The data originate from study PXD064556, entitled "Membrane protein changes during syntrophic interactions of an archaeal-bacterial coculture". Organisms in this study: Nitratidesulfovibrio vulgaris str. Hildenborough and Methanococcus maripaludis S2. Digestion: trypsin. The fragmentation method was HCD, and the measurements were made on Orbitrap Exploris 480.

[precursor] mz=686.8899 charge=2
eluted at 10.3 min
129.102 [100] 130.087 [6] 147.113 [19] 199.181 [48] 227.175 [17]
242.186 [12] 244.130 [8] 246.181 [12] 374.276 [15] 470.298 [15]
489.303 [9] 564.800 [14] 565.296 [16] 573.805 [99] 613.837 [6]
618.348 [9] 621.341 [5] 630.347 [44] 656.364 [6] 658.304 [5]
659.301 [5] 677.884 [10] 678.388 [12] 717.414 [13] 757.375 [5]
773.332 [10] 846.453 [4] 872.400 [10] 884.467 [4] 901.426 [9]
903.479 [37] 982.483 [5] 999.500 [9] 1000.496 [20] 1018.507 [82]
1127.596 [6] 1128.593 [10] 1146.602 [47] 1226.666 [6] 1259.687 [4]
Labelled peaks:
mz,ion
147.113,y1
246.181,y2
374.276,y3
489.303,y4
618.348,y5
717.414,y6
846.453,y7
903.479,y8
1018.507,y9
1146.602,y10
573.805,y10^2+
1259.687,y11
630.347,y11^2+
227.175,b2
470.298,b4
656.364,b6
884.467,b8
999.500,b9
1127.596,b10
1226.666,b11
613.837,b11^2+
129.102,y1-H2O
130.087,y1-NH3
1000.496,y9-H2O
1128.593,y10-H2O
564.800,y10-H2O^2+
565.296,y10-NH3^2+
621.341,y11-H2O^2+
982.483,b9-NH3
199.181,a2
677.884,parent-H2O^2+
242.186,internal-LK
244.130,internal-KD
678.388,parent-H2O^2+ iso1
Peptide call: ILKDGEVEDKVK (secure)
Modified residues: none | Backbone bonds with an ion: 11 of 11 | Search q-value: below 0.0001 | Source protein: CDC48 cell division cycle protein family member (MMP0176, Q6M0U2) | Location: 407-418